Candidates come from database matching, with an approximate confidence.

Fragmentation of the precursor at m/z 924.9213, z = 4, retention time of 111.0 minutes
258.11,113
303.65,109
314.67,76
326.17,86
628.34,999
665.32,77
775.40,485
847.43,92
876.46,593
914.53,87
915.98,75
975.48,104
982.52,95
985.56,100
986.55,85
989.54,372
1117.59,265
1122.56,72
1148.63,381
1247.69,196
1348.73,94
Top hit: GDDQEFSEENC[+57.0215]FQFPLQHSGNIQLTFPENIR (confidence 0.60)
Fragment annotation:
258.11,113 [int(QE)]
303.65,109 [n/a]
314.67,76 [y5²⁺]
326.17,86 [n/a]
628.34,999 [y5]
665.32,77 [n/a]
775.40,485 [y6]
847.43,92 [n/a]
876.46,593 [y7]
914.53,87 [n/a]
915.98,75 [n/a]
975.48,104 [n/a]
982.52,95 [y17²⁺]
985.56,100 [n/a]
986.55,85 [n/a]
989.54,372 [y8]
1117.59,265 [y9]
1122.56,72 [n/a]
1148.63,381 [n/a]
1247.69,196 [n/a]
1348.73,94 [n/a]

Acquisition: The sample under study is from Streptococcus mutans serotype C. The sample: material: cytoplasmic membrane; medium: Terleckyj defined medium; genotype: srtA deletion. Proteolysis was carried out with trypsin. Acquired on Q Exactive HF.